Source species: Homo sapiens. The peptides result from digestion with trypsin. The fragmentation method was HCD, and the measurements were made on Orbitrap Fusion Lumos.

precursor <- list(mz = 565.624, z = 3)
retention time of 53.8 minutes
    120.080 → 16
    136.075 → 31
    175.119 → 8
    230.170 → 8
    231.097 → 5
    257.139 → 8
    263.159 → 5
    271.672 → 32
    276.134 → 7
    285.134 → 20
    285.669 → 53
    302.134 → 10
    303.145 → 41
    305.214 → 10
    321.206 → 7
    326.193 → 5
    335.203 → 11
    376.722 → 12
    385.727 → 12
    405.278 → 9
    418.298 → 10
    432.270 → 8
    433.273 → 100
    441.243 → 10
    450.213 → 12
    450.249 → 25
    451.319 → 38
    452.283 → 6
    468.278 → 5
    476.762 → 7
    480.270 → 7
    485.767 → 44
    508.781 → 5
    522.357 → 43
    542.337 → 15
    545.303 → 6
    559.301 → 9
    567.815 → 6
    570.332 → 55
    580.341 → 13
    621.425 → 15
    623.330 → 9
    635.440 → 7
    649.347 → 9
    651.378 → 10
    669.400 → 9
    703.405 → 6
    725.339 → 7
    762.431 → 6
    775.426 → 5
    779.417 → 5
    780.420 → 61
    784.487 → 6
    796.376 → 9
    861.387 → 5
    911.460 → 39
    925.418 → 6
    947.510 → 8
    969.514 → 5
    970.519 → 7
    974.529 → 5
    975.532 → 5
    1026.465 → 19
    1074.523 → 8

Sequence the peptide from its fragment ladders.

For the precursor at m/z 565.624 in charge state 3+, the neutral mass is 1693.850 Da.

Stepping through the y ions from the C-terminus, beginning from water plus a proton (19.018):
y2 303.145: +284.127 = a gap that could be F + H
y3 450.213: +147.068 = F
y5 725.339: +275.126 = a gap that could be F + Q
y6 796.376: +71.037 = A
y7 925.418: +129.042 = E
y8 1026.465: +101.047 = T
Gap from the last y ion to MH+: 668.39 = a gap, not read here

b ladder from the N-terminus, baseline proton = 1.007:
b1 433.273: +432.266 = Q with the terminal +304.21
b2 570.332: +137.059 = H
b3 669.400: +99.068 = V
b ion 970.519: +301.119 = a gap that could be D + W

The steps fix (tmtpro)-QHVTEA[275.126 Da]F[284.127 Da], where a mass stands for residues that they leave open.

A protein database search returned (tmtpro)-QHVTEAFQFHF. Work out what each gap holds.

275.126 = FQ (calculated 275.127)
284.127 = HF (calculated 284.127)
Whole peptide: calculated 1693.854 Da, measured 1693.850.

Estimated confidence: confident, 99%
Peak identities:
303.145 y2 +HF
450.213 y3 +F
725.339 y5 +FQ
796.376 y6 +A
925.418 y7 +E
1026.465 y8 +T
433.273 b1 +(tmtpro)-Q
570.332 b2 +H
285.669 b2++
669.400 b3 +V
335.203 b3++
385.727 b4++ +T
450.249 b5++ +E
970.519 b6 +A
485.767 b6++
559.301 b7++ +F
623.330 b8++ +Q
285.134 y2-H2O
376.722 b4-H2O++
441.243 b5-H2O++
476.762 b6-H2O++
405.278 a1
542.337 a2
231.097 internal-TE
276.134 internal-FQ
302.134 internal-TEA
120.080 imm(F)
305.214 tag ion